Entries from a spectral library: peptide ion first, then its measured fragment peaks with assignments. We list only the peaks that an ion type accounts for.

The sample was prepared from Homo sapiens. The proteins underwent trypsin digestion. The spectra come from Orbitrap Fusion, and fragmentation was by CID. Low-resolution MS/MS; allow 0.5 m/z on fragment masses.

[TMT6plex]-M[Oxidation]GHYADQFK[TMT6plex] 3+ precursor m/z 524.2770
286.2 [0.128] "b(3)++" | 367.8 [0.468] "b(4)++" |
376.3 [0.461] "y(1)" | 403.3 [0.452] "b(5)++" |
460.9 [1.000] "b(6)++" | 500.9 [0.134] "y(6)++" |
518.6 [0.283] "precursor-H2O+++" | 571.2 [0.317] "b(3)" |
572.3 [0.051] "b(3) isotope" | 598.6 [0.275] "b(8)++" |
634.3 [0.142] "y(3)-NH3" | 635.5 [0.025] "y(3)-NH3 isotope" |
651.3 [0.292] "y(3)" | 652.4 [0.056] "y(3) isotope" |
766.3 [0.296] "y(4)" | 767.3 [0.068] "y(4) isotope" |
837.3 [0.126] "y(5)" | 838.5 [0.029] "y(5) isotope"
ID confidence: 0.95

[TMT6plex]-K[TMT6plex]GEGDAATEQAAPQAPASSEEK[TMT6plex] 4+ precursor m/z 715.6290
376.3 [0.024] "y(1)" | 489.0 [0.119] "y(7)++" |
505.5 [0.066] "y(2)" | 544.5 [0.020] "b(7)++" |
634.4 [0.034] "y(3)" | 637.1 [0.471] "y(10)++" |
723.5 [0.030] "b(10)++" | 759.1 [0.089] "b(11)++" |
794.8 [1.000] "b(12)++" | 808.3 [0.022] "y(5)" |
907.2 [0.069] "b(14)++" | 942.8 [0.283] "b(15)++" |
976.2 [0.154] "y(7)"
ID confidence: 0.99

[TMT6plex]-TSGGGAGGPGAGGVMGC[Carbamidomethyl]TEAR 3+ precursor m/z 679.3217
246.2 [0.040] "y(2)" | 375.3 [0.038] "y(3)" |
464.8 [0.376] "b(10)++" | 500.4 [0.407] "b(11)++" |
528.9 [0.211] "b(12)++" | 557.4 [0.435] "b(13)++" |
589.4 [0.029] "b(5)" | 607.0 [1.000] "b(14)++" |
632.0 [0.252] "y(13)++" | 636.4 [0.122] "y(5)" |
637.3 [0.036] "y(5) isotope" | 660.3 [0.143] "b(6) or y(14)++" |
663.4 [0.190] "b(15)-H2O++" | 693.2 [0.652] "y(6)" |
694.3 [0.090] "y(6) isotope" | 701.0 [0.120] "b(16)++" |
717.3 [0.063] "b(7)" | 774.3 [0.258] "b(8)" |
780.9 [0.061] "b(17)++" | 824.4 [0.536] "y(7)" |
980.2 [0.089] "y(9)" | 1037.2 [0.251] "y(10)" |
1038.3 [0.068] "y(10) isotope" | 1108.4 [0.033] "y(11)"
ID confidence: 0.99

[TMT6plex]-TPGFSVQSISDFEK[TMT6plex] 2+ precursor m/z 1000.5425
331.3 [0.196] "b(1)" | 376.3 [0.336] "y(1)" |
652.3 [0.634] "y(3)" | 818.4 [0.209] "b(6)" |
835.8 [1.000] "y(13)++" | 854.2 [0.594] "y(5)" |
855.3 [0.389] "y(5) isotope" | 946.2 [0.193] "b(7)" |
967.4 [0.218] "y(6)" | 991.8 [0.534] "precursor-H2O++" |
1054.3 [0.261] "y(7)" | 1182.3 [0.184] "y(8)" |
1348.6 [0.262] "b(11)" | 1669.9 [0.241] "y(13)"
ID confidence: 0.99